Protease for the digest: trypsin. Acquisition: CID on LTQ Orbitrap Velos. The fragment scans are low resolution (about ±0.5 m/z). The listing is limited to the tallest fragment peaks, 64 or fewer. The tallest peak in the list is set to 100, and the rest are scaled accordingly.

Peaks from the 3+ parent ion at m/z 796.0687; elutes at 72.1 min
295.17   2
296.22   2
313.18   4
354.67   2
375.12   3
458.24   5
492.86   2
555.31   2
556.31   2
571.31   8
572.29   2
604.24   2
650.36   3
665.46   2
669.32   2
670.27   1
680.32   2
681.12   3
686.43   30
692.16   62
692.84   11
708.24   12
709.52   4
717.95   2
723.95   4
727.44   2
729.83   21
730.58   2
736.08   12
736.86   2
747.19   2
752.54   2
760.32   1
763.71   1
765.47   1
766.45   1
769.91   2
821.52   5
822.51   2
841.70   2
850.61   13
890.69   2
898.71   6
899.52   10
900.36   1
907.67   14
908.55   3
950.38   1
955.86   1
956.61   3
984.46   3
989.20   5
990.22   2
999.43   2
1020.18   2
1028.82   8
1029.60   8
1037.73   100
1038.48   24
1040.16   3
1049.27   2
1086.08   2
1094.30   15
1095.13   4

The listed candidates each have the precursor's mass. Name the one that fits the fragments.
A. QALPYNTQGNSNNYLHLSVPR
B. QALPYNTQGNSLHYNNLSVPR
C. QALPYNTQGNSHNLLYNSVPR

A. b and y ions that find a matching peak: 16 for A, 11 for B and 11 for C.

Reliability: confident, 99%
Annotation:
458.24 → y4
571.31 → y5
708.24 → y6
821.52 → y7
984.46 → y8
492.86 → y8++
650.36 → y11++
736.08 → y13++
850.61 → y15++
907.67 → y16++
989.20 → y17++
1037.73 → y18++
692.16 → y18+++
1094.30 → y19++
729.83 → y19+++
313.18 → b3
295.17 → b3-H2O
692.84 → b13-H2O++
1028.82 → y18-H2O++ or y18-NH3++
572.29 → y5 iso1
822.51 → y7 iso1